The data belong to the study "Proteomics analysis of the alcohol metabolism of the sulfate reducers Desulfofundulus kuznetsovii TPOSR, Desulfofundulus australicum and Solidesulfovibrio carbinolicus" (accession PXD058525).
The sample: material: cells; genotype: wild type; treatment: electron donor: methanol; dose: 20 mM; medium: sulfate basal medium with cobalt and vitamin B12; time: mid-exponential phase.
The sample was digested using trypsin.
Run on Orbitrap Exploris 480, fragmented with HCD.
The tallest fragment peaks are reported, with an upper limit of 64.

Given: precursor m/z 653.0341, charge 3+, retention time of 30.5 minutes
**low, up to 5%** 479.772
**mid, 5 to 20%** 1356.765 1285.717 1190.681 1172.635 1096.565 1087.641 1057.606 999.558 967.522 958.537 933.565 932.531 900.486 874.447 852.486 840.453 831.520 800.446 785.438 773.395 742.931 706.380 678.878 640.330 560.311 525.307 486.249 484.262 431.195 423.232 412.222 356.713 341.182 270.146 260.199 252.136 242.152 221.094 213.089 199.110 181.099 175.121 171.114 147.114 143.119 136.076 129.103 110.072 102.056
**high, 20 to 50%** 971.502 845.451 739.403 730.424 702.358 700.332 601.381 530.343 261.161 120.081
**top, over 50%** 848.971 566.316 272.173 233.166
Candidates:
- FLPDKAIDVIDEAGAVRK (almost certain, 99%)
PTMs: none; Chemical formula: C88H145N23O27; Intensity explained: 57%; Bonds covered: 13 of 17; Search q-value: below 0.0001; From protein: ATP-dependent Clp protease ATP-binding subunit ClpA (clpA, A0A4P6HKV8); Residues: 389-406; Neutral mass: 1956.080 Da
Fragment ions:
848.971: y16^2
233.166: a2
566.316: y16^3
845.451: y8
120.081: imm(F)
530.343: y5
601.381: y6
730.424: y7
261.161: b2
129.103: y1-H2O
958.537: y9
171.114: int AV
742.931: y14^2
1172.635: y11
999.558: b9
640.330: int PDKAID
143.119: int AV-CO
412.222: int PDKA
800.446: y15^2
525.307: int PDKAI
900.486: b8
341.182: int PDK
1285.717: y12
678.878: y13^2
147.114: y1
840.453: y16-NH3^2
213.089: int PD
423.232: y8^2
1057.606: y10
102.056: imm(E)
356.713: y7-H2O^2
1356.765: y13
479.772: y9^2
Looks chimeric with: YGLPTAPAFDPR [z=2] - y1 175.121, b2 221.094, y2 272.173, y6 702.358, y7 773.395, y8 874.447, y9 971.502